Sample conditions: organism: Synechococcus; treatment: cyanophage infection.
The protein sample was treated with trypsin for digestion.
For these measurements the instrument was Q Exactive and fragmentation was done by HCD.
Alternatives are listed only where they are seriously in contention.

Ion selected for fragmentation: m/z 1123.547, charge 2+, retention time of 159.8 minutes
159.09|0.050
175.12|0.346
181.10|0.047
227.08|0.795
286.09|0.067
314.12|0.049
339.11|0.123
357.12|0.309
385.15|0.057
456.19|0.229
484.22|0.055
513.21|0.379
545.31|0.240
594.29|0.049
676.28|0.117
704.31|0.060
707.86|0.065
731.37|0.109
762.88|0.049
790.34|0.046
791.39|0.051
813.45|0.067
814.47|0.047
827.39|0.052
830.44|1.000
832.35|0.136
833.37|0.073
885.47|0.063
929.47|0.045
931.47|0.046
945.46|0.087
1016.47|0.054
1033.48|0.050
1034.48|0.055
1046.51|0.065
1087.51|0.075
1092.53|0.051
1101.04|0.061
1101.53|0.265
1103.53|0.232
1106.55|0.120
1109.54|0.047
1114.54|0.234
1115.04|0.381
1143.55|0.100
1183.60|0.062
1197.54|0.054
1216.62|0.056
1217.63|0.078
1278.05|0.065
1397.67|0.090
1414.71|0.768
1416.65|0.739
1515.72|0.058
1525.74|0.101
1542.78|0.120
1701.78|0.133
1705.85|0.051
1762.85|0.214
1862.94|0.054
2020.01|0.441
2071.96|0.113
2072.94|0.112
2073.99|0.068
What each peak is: 830.44 = y7, 227.08 = b2-H2O, 1414.71 = y13, 1416.65 = b14, 1115.04 = precursor-NH3²⁺, 175.12 = y1, 545.31 = y4, 1114.54 = precursor-H2O²⁺, 1103.53 = y10, 1762.85 = y16, 1701.78 = b17, 1542.78 = y14, 2071.96 = b20, 731.37 = y6, 1525.74 = y14-NH3, 1143.55 = b11, 945.46 = y8, 1217.63 = y11 13C, 707.86 = y13²⁺, 1046.51 = y9, 704.31 = b7, 1515.72 = b15, 385.15 = b4, 1216.62 = y11, 484.22 = b5, 1705.85 = y15, 762.88 = y14-H2O²⁺, 314.12 = b3, 181.10 = b2-CH4SO, 931.47 = y17²⁺
Best candidate: M[+15.9949]PS[-18.0106]AVGYQPTLGTDVGELQER [0.30] / MP[+15.9949]S[-18.0106]AVGYQPTLGTDVGELQER [0.05]